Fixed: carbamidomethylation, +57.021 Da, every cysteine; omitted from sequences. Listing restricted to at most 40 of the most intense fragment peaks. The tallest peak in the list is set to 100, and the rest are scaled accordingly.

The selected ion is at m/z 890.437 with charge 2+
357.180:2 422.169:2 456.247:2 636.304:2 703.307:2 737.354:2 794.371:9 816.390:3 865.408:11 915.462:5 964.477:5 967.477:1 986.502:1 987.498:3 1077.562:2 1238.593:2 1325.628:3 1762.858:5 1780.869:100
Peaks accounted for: y3+ +CDK 422.169 | y4+ +K[+86.0368] 636.304 | y5+ +T 737.354 | y6+ +G 794.371 | y7+ +A 865.408 | y8+ +V 964.477 | y9+ +L 1077.562 | b4+ 357.180 | b5+ +V 456.247 | b7+ +SC 703.307 | b8+ +L 816.390 | b9+ +V 915.462 | b10+ +A 986.502
Likeliest peptide: LGGEVSCLVAGTK[+86.0368]CDK [90%]
Modifications: hydroxyisobutyrylation on K13
Chemical formula: C73H126N20O27S2
Intensity explained: 29%
Cleavages seen: 9 of 15
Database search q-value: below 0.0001
Measured neutral mass: 1778.859 Da

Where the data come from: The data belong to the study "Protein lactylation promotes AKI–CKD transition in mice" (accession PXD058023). In terms of species, the sample is from Mus musculus. Sample details: material: kidney. Digestion of the proteins employed trypsin. MS instrument: timsTOF Pro. Charge deconvolution was applied to those fragments whose charge was readable.